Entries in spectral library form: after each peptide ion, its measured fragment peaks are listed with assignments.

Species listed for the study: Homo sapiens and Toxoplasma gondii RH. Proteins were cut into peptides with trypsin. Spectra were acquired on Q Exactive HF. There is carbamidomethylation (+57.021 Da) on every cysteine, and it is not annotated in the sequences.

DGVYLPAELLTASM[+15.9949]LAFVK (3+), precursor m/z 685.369
1097.61 <20>
1047.54 <20>
983.51 <100> y(9)+
934.43 <18>
919.52 <68> y(9)-CH4SO+
882.47 <47> y(8)+
845.40 <18> b(8)+
818.47 <22> y(8)-CH4SO+
811.44 <54> y(7)+
787.38 <26>
747.44 <31> y(7)-CH4SO+
717.77 <11>
548.27 <9> b(5)+
537.28 <7>
524.31 <11>
520.28 <8> a(5)+
496.31 <9>
464.29 <13> y(4)+
438.24 <4>
435.19 <9> b(4)+
411.23 <34> internal LPAE
393.25 <11> y(3)+
385.22 <6>
383.23 <6>
298.14 <27> internal PAE
277.16 <3> internal YL
272.12 <17> b(3)+
249.16 <5> internal YL-CO
244.13 <5> a(3)+
226.12 <2>
197.13 <3> y(3)++
184.07 <3>
183.15 <3>
175.12 <3>
169.10 <6> internal PA
147.11 <4> y(1)+
141.10 <2> internal PA-CO
136.08 <7> imm Y
129.10 <3> y(1)-H2O+
120.08 <6> imm F
Estimated probability: 99%

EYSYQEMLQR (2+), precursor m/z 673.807
1439.67 <41>
1311.58 <22>
1110.46 <22>
1070.36 <19>
1067.51 <13>
1054.50 <100> y(8)+
1050.49 <14>
1046.47 <16>
1013.40 <18>
967.47 <43> y(7)+
949.41 <16>
946.56 <22>
939.45 <26>
901.97 <15>
853.38 <19>
847.49 <21>
845.42 <16>
838.40 <37>
830.48 <8>
820.39 <7>
804.40 <70> y(6)+
789.38 <11>
787.38 <32> y(6)-NH3+
783.87 <9>
767.33 <12>
734.41 <11>
720.35 <8>
709.35 <41>
676.35 <41> y(5)+
649.23 <8>
555.73 <21>
547.30 <13> y(4)+
546.29 <21>
523.74 <10>
462.24 <12>
433.21 <7>
416.26 <7> y(3)+
265.12 <12> a(2)+
251.15 <7>
136.08 <8> imm Y
Estimated probability: 99%